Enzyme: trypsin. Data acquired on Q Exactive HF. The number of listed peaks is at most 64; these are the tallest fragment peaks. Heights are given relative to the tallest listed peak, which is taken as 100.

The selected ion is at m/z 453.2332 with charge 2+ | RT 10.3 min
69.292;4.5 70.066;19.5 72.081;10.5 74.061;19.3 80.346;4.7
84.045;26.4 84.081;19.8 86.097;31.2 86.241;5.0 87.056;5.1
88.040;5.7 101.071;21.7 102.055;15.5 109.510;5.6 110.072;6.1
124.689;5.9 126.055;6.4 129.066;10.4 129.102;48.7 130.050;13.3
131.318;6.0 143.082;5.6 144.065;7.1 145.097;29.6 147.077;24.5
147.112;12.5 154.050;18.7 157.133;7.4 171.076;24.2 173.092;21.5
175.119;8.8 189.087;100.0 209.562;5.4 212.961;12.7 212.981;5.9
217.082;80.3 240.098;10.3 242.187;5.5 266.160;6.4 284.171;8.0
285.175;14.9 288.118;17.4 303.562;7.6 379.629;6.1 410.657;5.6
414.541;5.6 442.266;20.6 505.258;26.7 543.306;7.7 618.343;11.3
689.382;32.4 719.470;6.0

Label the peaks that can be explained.
- 74.061: immonium T
- 84.045: immonium E-H2O
- 84.081: immonium K-NH3
- 86.097: immonium L/I
- 101.071: immonium Q
- 102.055: immonium E
- 129.066: y1-H2O
- 130.050: y1-NH3
- 147.077: y1
- 189.087: a2
- 217.082: b2
- 288.118: b3
- 442.266: EAIK internal
- 505.258: y4
- 618.343: y5
- 689.382: y6

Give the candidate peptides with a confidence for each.
SEAIKETQ
Estimated probability: 0.95
Could also be: none found

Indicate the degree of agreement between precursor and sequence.
Taking 453.2324 as the calculated m/z, the error equals +1.8 ppm.